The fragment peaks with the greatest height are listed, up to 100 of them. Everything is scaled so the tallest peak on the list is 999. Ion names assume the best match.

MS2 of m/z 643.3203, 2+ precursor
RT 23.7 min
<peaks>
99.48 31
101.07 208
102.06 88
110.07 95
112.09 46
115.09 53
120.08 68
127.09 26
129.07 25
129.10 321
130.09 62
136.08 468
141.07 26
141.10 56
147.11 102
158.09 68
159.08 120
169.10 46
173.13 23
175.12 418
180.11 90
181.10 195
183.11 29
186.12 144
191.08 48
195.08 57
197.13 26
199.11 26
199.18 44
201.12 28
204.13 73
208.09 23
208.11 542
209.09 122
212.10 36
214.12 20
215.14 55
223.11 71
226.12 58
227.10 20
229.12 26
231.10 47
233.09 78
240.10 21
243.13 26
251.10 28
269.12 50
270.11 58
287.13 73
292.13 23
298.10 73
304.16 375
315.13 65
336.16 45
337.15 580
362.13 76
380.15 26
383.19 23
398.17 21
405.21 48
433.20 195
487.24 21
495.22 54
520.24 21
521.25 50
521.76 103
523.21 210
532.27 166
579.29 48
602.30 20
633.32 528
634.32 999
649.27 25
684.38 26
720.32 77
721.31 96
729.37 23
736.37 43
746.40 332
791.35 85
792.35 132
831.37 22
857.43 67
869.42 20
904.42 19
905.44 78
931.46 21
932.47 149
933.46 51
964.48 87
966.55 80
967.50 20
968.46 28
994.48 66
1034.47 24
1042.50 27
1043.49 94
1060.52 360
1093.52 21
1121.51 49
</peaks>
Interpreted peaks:
- y_1 +R, 175.12
- y_2 +E, 304.16
- y_3 +E, 433.20
- y_4 +V, 532.27
- y_5 +T, 633.32
- y_6 +L, 746.40
- y_7 +E[+57.0215], 932.47
- y_8 +Q, 1060.52
- y_9²⁺ +P, 579.29
- b_2 +QP, 226.12
- y_1-NH3, 158.09
- y_2-NH3, 287.13
- y_6-NH3, 729.37
- y_8-NH3, 1043.49
- y_8-H2O²⁺, 521.76
- b_2-H2O, 208.11
- b_2-NH3, 209.09
- b_3-H2O, 336.16
- b_3-NH3, 337.15
- b_4-NH3, 523.21
- b_6-H2O, 736.37
- b_9-H2O, 1093.52
- a_1, 101.07
- prec-H2O²⁺, 634.32
- internal TV-CO, 173.13
- internal TV-H2O, 183.11
- internal LT-H2O, 197.13
- internal TV, 201.12
- internal LT, 215.14
- internal VE, 229.12
- internal QE[+57.0215], 315.13
- immonium E, 102.06
- immonium R-NH3, 112.09
Best hit: QPQE[+57.0215]LTVEER
Match confidence: 90%
Could also be: none in contention
PTMs: carbamidomethylation on E4 | Chemical formula: C53H88N16O21 | Precursor mass error: -3.8 ppm | Explained intensity: 59% | Backbone bonds with an ion: 9 of 9 | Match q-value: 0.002 | Species: Phaeodactylum tricornutum | Measured neutral mass: 1284.626 Da | Residues the ladder does not order: none

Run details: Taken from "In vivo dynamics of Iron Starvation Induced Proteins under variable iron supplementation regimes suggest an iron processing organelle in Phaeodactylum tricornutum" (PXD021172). Species of origin: Phaeodactylum tricornutum. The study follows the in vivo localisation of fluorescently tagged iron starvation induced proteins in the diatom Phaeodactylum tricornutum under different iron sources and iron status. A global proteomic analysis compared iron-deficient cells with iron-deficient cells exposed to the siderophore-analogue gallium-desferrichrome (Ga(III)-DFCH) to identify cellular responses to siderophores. Proteins were digested with trypsin. Instrument for these spectra: Q Exactive Plus.